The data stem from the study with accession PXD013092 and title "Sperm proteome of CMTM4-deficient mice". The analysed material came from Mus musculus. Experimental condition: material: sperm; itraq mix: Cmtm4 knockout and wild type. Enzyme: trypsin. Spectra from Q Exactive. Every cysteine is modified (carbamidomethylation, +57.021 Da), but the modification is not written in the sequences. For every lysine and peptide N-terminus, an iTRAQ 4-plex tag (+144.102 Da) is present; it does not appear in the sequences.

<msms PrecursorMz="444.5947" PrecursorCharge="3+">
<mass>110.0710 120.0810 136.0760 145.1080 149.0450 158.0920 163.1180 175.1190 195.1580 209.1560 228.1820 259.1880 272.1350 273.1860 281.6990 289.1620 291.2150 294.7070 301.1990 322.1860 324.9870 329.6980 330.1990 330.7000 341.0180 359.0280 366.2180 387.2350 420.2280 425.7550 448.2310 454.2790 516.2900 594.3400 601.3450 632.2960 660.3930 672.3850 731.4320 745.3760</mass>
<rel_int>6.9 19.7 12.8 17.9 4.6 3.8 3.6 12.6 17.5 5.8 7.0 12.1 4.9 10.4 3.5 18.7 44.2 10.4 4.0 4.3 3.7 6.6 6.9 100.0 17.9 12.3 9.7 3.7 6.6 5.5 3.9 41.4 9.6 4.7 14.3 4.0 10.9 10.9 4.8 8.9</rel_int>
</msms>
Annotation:
y1 +K	291.2150
y2 +Y	454.2790
y3 +F	601.3450
y4 +A	672.3850
b1 2+ +K	209.1560
b2 2+ +Q	273.1860
b3 +D	660.3930
b3 2+	330.7000
b4 +A	731.4320
b4 2+	366.2180
b3-NH3 2+	322.1860
immonium F	120.0810
immonium Y	136.0760
tag ion	145.1080
Candidate: KQDAFYK [firm, 99%]
Modifications: only the fixed ones; Molecular formula: C54[13C]9H98N13[15N]3O15; Calculated mass: 1330.7611 Da; Matched intensity: 60%; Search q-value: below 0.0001; Protein match: MICOS complex subunit Mic19 (Chchd3, Q9CRB9); Position in protein: 136-142; Neutral mass: 1330.762 Da; Residues whose order the peaks leave open: none